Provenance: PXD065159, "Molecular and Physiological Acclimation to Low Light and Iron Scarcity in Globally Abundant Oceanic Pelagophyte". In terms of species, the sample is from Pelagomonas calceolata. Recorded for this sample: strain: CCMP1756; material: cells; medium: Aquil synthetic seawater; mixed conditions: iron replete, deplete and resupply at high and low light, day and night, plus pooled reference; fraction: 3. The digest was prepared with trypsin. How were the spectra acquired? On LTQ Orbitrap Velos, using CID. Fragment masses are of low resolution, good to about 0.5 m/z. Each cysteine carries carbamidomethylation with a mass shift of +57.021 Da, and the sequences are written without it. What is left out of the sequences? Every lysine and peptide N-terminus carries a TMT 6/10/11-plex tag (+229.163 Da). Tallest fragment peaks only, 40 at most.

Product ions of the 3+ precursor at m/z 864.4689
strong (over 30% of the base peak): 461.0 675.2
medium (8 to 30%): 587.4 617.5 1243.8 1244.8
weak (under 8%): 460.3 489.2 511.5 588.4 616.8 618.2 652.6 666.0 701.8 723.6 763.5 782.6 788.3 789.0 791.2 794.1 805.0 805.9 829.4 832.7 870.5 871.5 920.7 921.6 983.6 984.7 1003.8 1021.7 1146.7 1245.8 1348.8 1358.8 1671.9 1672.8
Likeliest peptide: KAFDTPDDPYLPADILWR (confidence 0.99)
PTMs: only the fixed ones
Chemical formula: C116[13C]8H185N25[15N]2O33
Error: +0.4 ppm
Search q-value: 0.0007
Measured neutral mass: 2590.385 Da
Peaks accounted for:
587.4 y4
870.5 y7
983.6 y8
1146.7 y9
1243.8 y10
1358.8 y11
1671.9 y14
920.7 b4
461.0 b4(2+)
1021.7 b5
511.5 b5(2+)
617.5 b7(2+)
1348.8 b8
675.2 b8(2+)
723.6 b9(2+)
805.0 b10(2+)
588.4 y4 isotope
871.5 y7 isotope
921.6 b4 isotope
984.7 y8 isotope
1244.8 y10 isotope
1672.8 y14 isotope